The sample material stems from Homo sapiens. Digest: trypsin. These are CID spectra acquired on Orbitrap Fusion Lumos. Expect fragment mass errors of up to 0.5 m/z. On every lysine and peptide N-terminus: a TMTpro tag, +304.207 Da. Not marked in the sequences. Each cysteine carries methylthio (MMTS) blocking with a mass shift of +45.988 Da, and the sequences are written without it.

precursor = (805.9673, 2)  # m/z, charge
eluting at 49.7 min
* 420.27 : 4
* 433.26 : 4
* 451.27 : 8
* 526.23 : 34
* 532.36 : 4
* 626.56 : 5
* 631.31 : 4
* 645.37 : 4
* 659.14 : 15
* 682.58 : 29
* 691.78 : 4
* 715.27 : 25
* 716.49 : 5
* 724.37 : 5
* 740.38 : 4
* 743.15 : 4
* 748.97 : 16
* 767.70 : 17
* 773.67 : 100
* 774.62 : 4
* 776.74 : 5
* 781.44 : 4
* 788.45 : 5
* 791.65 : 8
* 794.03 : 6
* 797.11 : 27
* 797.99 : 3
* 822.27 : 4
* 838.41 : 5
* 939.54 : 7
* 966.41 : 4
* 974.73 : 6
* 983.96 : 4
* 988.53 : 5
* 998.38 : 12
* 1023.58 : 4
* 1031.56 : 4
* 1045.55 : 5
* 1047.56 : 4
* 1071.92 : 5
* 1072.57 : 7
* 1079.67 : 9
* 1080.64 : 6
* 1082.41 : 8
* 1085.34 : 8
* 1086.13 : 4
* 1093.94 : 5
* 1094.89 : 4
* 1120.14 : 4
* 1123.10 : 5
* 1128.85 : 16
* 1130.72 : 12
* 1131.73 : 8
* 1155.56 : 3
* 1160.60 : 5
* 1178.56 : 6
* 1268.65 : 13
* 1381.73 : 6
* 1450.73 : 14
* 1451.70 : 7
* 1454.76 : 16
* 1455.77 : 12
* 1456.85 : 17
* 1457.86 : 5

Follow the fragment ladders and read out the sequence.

Taking the precursor at m/z 805.9673 with its charge of 2+, we get a neutral mass of 1609.920 Da.

y series, reading in from the C-terminus, initial value water plus a proton (19.018):
y1 451.27: +432.25 = K(+304.21)
y(n) 838.41: +387.14 = a gap, left open
y(n) 966.41: +128.00 = Q
y(n) 1079.67: +113.26 = L/I
How far from the last y ion to MH+? 531.26 = a gap that may be A + R, or L/I + N, or Q + V, after taking off the terminal +304.21 (this step gives no order)

The b ladder begins at 1.007 (a proton) and is read from the N-terminus:
b2 532.36: +531.35 = a gap that may be A + R, or L/I + N, or Q + V, after taking off the terminal +304.21 (this step gives no order)
b3 645.37: +113.01 = L/I
b4 773.67: +128.30 = Q
b6 1031.56: +257.89 = a mass that would fit E + E
b7 1160.60: +129.04 = E
Step from the last b ion to MH+ less water: 432.32 = K(+304.21)

Result: (531.35 Da)LQ(257.89 Da)EK, incomplete where a mass is shown. L = Leu or Ile.

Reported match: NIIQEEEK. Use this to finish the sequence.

[TMTpro]-NI accounts for the 531.35 gap (calc. 531.334).
EE accounts for the 257.89 gap (calc. 258.085).
Whole peptide: calculated 1609.917 Da, measured 1609.920.

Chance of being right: 0.95
Peak identities: y1+ +K at 451.27; y4+ +EEE at 838.41; y5+ +Q at 966.41; y6+ +I at 1079.67; b2+ +NI at 532.36; b3+ +I at 645.37; b4+ +Q at 773.67; b6+ +EE at 1031.56; b7+ +E at 1160.60; precursor-H2O++ at 797.11; b4+ isotope at 774.62; y6+ isotope at 1080.64